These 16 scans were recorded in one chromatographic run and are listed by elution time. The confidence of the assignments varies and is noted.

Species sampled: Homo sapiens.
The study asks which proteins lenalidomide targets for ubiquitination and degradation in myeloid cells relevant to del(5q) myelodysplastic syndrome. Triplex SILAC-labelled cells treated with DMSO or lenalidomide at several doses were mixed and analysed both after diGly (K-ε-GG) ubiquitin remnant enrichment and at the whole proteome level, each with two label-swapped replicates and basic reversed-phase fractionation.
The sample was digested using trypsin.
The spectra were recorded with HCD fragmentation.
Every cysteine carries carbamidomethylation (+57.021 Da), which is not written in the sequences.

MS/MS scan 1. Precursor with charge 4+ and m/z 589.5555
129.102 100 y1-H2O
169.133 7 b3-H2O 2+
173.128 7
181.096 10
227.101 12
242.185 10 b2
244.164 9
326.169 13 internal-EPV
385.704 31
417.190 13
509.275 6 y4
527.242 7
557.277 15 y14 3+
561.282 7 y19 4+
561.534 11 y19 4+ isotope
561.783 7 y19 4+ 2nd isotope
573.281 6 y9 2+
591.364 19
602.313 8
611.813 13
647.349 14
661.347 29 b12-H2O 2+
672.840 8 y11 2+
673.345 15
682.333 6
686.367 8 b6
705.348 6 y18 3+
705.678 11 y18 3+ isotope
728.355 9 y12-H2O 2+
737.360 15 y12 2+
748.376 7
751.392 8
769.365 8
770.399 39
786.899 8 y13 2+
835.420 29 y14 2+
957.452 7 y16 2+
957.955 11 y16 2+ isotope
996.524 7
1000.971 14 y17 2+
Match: IKLSDEPVEAKEDYTKFNTK
ID confidence: 90%
Cleavages seen: 10 of 19; Organism: Homo sapiens

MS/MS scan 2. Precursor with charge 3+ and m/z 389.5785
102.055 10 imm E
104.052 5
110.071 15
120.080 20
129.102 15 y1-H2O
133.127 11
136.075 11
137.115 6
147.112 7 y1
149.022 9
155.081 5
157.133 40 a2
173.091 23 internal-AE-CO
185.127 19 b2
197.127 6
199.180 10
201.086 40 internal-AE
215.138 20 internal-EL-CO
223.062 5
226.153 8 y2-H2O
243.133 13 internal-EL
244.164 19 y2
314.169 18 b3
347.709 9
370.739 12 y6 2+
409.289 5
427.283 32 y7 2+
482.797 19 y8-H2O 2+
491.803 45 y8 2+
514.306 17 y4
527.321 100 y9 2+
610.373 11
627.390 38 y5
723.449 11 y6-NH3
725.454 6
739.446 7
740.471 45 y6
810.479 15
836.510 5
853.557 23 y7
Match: LAELLLRNPK
ID confidence: 99%
Cleavages seen: 8 of 9; Organism: Homo sapiens

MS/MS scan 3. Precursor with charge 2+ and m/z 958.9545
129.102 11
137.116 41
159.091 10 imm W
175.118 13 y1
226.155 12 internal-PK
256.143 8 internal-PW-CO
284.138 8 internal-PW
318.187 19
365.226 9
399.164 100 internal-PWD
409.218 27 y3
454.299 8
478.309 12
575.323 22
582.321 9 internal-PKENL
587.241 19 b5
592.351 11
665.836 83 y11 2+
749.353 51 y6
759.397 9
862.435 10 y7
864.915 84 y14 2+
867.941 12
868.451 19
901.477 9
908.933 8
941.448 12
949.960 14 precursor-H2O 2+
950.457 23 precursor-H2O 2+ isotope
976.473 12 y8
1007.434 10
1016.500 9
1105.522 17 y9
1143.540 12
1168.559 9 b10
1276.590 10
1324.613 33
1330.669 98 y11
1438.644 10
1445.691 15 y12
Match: TSPWDPKENLPQDYAR
ID confidence: 99%
Cleavages seen: 9 of 15; Organism: Homo sapiens

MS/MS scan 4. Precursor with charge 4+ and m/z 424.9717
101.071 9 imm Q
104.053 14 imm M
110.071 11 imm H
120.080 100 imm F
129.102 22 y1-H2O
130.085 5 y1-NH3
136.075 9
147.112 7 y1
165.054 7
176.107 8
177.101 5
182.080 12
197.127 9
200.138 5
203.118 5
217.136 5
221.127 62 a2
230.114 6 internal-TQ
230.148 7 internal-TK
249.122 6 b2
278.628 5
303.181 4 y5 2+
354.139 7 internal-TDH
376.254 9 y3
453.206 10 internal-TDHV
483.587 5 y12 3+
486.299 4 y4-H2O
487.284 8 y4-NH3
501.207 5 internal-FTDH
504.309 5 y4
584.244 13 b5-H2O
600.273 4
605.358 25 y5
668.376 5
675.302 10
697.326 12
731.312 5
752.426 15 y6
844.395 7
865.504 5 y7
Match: TFTDHVMLFTQTKK
ID confidence: 99%
Cleavages seen: 7 of 13; Organism: Homo sapiens

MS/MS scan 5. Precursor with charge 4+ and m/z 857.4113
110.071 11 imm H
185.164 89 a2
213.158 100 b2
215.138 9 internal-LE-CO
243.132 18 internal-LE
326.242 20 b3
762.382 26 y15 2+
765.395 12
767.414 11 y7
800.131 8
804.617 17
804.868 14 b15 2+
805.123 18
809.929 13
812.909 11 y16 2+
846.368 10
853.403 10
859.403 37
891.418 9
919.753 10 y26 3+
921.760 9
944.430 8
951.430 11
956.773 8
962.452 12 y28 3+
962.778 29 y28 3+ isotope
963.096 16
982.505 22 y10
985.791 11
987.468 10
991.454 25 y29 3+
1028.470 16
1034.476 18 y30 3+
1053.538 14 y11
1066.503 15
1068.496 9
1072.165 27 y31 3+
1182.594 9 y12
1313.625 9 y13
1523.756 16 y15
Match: VLLESGASIEDHNENGHTPLMEAGSAGHVEVAR
ID confidence: 90%
Cleavages seen: 13 of 32; Organism: Homo sapiens

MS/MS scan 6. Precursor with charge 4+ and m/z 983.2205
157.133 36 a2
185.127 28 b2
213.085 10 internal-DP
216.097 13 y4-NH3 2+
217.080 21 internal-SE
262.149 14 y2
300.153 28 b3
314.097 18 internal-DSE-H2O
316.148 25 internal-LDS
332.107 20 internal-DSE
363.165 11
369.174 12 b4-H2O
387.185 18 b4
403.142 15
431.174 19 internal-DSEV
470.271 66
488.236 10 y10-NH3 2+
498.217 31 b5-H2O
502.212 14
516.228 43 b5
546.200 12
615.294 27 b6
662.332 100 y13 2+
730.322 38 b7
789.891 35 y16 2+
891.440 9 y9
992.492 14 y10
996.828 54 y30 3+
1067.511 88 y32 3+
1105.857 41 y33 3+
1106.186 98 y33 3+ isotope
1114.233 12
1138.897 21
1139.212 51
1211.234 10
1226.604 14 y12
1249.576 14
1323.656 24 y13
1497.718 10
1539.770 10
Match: ALDSEVDPDPEGDLGVRGPVFGEPSAPPHTSGVSLGESR
ID confidence: 90%
Cleavages seen: 13 of 38; Organism: Homo sapiens

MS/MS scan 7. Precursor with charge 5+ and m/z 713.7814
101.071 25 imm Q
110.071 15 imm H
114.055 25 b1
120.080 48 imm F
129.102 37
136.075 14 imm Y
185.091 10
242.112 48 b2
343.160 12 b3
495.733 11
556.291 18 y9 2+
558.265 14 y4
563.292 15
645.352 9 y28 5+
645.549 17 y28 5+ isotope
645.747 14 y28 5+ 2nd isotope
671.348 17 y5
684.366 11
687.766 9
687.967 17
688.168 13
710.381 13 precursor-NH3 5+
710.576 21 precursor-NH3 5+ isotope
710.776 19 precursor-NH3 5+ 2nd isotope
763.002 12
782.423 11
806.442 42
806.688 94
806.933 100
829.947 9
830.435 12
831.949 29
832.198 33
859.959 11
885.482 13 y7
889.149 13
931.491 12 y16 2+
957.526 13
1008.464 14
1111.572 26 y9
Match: (ac)-AQTPAFDKPKVELHVHLDGSIKPETILYYGR
ID confidence: 90%
Cleavages seen: 8 of 30; Organism: Homo sapiens

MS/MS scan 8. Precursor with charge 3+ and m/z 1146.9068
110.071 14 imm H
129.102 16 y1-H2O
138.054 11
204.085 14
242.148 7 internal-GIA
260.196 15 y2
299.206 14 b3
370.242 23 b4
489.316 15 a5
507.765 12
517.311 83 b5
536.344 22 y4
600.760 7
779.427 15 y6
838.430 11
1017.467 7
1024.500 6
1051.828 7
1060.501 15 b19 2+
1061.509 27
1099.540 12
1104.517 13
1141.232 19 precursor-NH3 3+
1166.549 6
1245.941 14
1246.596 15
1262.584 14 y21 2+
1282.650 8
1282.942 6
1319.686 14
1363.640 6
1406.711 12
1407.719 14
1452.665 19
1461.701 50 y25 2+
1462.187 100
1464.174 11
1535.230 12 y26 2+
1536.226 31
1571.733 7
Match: KGIAFPTSISVNNCVCHFSPLKSDQDYILK
ID confidence: 90%
Cleavages seen: 8 of 29; Organism: Homo sapiens

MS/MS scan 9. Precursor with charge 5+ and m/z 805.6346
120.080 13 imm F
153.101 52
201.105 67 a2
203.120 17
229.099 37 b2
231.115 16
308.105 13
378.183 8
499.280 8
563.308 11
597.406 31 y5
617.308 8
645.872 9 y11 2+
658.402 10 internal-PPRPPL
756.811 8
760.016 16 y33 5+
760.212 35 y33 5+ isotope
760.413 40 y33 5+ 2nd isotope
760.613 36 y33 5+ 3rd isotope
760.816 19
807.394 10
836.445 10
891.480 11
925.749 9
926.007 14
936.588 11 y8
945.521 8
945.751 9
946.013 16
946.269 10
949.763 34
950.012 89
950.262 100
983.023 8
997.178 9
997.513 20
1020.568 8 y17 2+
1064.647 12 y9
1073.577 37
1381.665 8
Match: PMPPRPPLPNQQFGVSLQHLQEKNPEQEPIPIVLR
ID confidence: 60%
Other candidates: other, 40%

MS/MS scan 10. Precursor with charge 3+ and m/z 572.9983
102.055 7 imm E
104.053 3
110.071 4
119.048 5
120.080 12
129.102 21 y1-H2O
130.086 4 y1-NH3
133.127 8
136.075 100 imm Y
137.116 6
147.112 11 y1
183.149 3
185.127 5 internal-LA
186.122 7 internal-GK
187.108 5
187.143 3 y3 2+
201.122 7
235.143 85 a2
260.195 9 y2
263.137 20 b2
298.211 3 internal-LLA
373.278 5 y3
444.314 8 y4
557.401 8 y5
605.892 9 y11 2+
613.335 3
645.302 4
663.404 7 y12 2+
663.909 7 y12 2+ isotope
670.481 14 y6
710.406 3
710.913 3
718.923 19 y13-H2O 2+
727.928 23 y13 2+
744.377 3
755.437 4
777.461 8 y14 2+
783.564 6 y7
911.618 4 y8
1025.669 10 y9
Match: YVEDGKNQLLLALLK
ID confidence: 99%
Cleavages seen: 13 of 14; Organism: Homo sapiens

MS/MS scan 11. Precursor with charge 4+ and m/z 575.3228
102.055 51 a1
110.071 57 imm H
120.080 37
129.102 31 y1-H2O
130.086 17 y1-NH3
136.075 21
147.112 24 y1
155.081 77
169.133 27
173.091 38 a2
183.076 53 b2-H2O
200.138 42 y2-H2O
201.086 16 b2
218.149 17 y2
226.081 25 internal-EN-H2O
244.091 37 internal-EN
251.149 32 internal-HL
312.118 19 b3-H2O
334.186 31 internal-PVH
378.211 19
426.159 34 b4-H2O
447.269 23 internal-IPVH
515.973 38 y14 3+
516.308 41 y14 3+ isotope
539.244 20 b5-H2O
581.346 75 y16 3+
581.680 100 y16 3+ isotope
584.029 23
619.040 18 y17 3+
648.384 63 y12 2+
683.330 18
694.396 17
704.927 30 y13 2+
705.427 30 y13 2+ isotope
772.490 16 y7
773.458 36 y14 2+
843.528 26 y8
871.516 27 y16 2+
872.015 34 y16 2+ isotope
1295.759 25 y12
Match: EAENIPVHLPNIQALKEALAK
ID confidence: 99%
Cleavages seen: 10 of 20; Organism: Homo sapiens

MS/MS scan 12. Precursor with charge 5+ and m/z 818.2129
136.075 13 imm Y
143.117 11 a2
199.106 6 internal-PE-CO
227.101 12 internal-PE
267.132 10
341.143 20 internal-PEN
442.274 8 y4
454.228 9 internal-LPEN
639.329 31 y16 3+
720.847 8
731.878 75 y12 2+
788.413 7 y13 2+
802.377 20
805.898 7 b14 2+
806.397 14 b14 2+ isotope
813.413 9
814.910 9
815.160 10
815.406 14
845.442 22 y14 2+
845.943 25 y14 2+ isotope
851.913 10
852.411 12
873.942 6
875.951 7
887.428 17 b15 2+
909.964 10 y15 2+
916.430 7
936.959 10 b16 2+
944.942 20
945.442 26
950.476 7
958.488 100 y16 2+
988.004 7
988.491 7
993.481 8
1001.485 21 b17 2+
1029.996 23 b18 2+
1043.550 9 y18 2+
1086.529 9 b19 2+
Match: AVPYQKFEAHPNDLYVEGLPENIPFRSPSWYGIPR
ID confidence: 90%
Cleavages seen: 11 of 34; Organism: Homo sapiens

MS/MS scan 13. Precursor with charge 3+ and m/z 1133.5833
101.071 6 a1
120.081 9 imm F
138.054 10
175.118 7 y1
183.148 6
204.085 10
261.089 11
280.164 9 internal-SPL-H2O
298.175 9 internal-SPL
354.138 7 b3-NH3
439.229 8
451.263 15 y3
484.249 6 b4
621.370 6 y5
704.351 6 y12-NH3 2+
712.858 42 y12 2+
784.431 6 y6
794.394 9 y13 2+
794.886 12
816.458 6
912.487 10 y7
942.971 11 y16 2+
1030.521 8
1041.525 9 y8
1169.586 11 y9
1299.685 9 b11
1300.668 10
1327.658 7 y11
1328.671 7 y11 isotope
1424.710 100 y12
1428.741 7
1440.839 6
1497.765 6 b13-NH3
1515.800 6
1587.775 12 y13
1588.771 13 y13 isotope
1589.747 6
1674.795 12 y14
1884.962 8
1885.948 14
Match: QQNIKEGLQFIQSPLSYPGTQEQYAVYLR
ID confidence: 99%
Cleavages seen: 14 of 28; Organism: Homo sapiens

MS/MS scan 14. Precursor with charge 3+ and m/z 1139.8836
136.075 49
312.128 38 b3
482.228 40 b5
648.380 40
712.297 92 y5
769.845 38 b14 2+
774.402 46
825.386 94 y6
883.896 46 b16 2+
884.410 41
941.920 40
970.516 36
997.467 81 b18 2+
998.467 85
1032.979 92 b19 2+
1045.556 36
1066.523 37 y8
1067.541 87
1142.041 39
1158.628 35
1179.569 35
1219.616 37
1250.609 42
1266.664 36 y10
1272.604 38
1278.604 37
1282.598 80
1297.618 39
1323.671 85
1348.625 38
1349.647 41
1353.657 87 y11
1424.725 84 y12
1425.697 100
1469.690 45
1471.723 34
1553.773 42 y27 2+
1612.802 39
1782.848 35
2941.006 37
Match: SSHAVELACRDPSQVENLASSLQLITECFR
ID confidence: 90%
Cleavages seen: 10 of 29; Organism: Homo sapiens

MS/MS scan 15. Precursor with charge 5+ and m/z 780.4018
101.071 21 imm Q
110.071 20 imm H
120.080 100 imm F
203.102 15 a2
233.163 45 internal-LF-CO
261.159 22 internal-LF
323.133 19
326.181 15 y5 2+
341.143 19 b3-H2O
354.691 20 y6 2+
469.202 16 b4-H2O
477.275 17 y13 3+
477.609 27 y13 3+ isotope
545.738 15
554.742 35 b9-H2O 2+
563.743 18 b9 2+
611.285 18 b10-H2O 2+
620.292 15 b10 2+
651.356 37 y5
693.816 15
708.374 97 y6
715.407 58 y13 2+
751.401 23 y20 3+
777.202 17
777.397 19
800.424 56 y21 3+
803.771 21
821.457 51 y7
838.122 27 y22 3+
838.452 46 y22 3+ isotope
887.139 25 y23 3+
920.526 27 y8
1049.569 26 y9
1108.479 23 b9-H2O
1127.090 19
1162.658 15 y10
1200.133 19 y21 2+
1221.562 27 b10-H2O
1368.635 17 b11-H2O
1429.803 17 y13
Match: ETQQLCHQTLFIFDEAEKLHPGLLEVLGPHLER
ID confidence: 90%
Cleavages seen: 12 of 32; Organism: Homo sapiens

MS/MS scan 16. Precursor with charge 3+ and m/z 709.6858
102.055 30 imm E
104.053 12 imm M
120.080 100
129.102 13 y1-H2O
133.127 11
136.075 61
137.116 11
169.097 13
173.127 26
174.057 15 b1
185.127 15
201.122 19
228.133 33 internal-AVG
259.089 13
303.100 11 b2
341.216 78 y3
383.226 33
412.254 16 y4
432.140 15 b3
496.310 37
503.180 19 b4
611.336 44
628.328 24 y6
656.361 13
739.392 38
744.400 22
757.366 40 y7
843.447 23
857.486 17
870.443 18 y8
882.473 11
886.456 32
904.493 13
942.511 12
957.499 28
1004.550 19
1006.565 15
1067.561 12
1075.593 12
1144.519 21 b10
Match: (ac)-MEEAVGKVEELIESEAPPK
ID confidence: 99%
Cleavages seen: 10 of 18; Organism: Homo sapiens